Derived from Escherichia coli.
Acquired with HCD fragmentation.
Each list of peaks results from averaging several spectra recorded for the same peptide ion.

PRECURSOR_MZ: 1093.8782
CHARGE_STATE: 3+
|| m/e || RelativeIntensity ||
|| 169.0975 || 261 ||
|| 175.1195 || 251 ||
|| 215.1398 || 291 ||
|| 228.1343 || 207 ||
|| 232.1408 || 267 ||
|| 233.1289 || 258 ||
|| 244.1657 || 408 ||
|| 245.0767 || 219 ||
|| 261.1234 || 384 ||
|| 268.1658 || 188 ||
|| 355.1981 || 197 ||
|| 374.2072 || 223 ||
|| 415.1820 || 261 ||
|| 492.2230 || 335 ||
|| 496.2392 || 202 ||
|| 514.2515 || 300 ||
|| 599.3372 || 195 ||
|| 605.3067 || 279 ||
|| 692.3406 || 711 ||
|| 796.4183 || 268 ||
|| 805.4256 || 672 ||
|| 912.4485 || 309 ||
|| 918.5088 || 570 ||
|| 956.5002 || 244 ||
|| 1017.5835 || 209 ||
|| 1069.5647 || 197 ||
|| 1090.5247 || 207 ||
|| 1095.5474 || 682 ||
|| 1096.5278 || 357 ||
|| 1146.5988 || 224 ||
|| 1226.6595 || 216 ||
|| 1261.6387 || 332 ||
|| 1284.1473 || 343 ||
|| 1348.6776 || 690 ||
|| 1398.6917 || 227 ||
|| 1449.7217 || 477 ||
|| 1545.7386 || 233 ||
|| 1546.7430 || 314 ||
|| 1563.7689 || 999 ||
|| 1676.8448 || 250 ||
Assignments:
  175.1195 y1
  228.1343 int(IN)
  232.1408 y2
  245.0767 int(DE)
  492.2230 y4
  605.3067 y5
  692.3406 y6
  805.4256 y7
  918.5088 y8
  1017.5835 y9
  1090.5247 b9
  1095.5474 y20 2+
  1261.6387 y11
  1348.6776 y12
  1449.7217 y13
  1545.7386 y14-H2O
  1546.7430 y14-NH3
  1563.7689 y14
  1676.8448 y15
Match: WYGQQAVEKGLVDEINTSDEVILSLMEGR
ID confidence: 99%
Close rivals: none found
Molecular formula: C143H227N37O49S
Theoretical neutral mass: 3278.6129 Da
Explained intensity: 59%
From protein: Probable protease SohB (sohB, P0AG14)
Position in protein: 280-308